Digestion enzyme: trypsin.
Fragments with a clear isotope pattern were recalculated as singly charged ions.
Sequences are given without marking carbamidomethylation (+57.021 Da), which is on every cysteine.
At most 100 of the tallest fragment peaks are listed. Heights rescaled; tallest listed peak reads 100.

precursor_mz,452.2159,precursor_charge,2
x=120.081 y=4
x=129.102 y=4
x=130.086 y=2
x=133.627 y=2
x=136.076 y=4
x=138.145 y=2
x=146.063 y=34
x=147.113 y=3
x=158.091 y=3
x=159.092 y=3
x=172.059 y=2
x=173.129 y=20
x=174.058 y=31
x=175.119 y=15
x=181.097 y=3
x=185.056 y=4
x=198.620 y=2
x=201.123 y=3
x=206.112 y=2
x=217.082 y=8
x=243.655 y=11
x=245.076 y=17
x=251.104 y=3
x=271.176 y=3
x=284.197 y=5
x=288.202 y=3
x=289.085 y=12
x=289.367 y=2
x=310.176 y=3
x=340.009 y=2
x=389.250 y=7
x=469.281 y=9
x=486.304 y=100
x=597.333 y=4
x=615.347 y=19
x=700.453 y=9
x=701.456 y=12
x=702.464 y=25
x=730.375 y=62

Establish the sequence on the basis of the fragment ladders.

The neutral mass of the precursor (m/z 452.2159, 2+) is 902.417 Da.

y ladder as read from the C-terminus, with water plus a proton (19.018) as the base:
y1 175.119: +156.101 = R
y2 288.202: +113.083 = L/I
y3 389.250: +101.048 = T
y4 486.304: +97.054 = P
y5 615.347: +129.043 = E
y6 730.375: +115.028 = D
From the last y ion to the whole peptide (MH+): 173.05 = M with the terminal +42.01

b ions: N-terminus first, starting mass one proton (1.007):
b1 174.058: +173.051 = M with the terminal +42.01
b2 289.085: +115.027 = D

The peptide in the match is (ac)-MDEPTLR, at 902.417 Da by calculation. Caveat: nothing in these steps tells L from I.

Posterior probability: 99%
Annotation:
y(1)+	175.12
y(2)+	288.20
y(3)+	389.25
y(4)+	486.30
y(4)++	243.66
y(5)+	615.35
y(6)+	730.38
b(1)+	174.06
b(2)+	289.09
y(1)-NH3+	158.09
y(2)-NH3+	271.18
y(4)-NH3+	469.28
y(5)-H2O+	597.33
a(1)+	146.06
int DE-CO	217.08
int DE	245.08